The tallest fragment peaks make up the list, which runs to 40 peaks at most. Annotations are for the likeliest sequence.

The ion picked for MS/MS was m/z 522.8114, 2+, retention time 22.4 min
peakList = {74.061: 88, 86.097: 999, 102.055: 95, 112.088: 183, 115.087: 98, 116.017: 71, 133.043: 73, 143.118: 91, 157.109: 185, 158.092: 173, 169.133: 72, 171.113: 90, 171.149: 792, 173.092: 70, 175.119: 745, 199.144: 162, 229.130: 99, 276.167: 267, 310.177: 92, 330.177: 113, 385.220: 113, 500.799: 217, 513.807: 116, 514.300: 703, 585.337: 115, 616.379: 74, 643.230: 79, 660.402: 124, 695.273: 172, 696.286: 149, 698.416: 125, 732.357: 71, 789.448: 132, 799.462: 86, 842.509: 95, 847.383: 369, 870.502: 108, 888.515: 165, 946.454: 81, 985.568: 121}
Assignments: y1 175.12, y6 660.40, y7 789.45, y8 888.52, b3 385.22, b5 585.34, b6 698.42, b7 799.46, b8 870.50, y1-H2O 157.11, y1-NH3 158.09, y2-NH3 229.13, y3-NH3 330.18, a8 842.51, precursor-H2O^2 513.81, precursor-NH3^2 514.30, int TA 173.09, imm T 74.06, imm L/I 86.10, imm E 102.06, imm R-NH3 112.09
Candidate sequences:
- RVETVLTAR - 0.99
Monoisotopic mass: 1043.6087 Da; Matched intensity: 60%; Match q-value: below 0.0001; Protein: Transcriptional regulator, CarD family (Pden_1825, A1B328); Residues: 159-167; Residues the ladder does not order: T4-V5

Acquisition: Species sampled: Paracoccus denitrificans PD1222. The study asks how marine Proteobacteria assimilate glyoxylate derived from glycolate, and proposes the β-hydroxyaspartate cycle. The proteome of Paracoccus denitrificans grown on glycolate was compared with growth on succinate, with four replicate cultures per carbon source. Conditions of this sample: strain: PD1222; material: cells; time: mid-exponential phase; extract: SDS lysate, tryptic peptides (SP3). The digesting enzyme was trypsin. Data acquired on Q Exactive.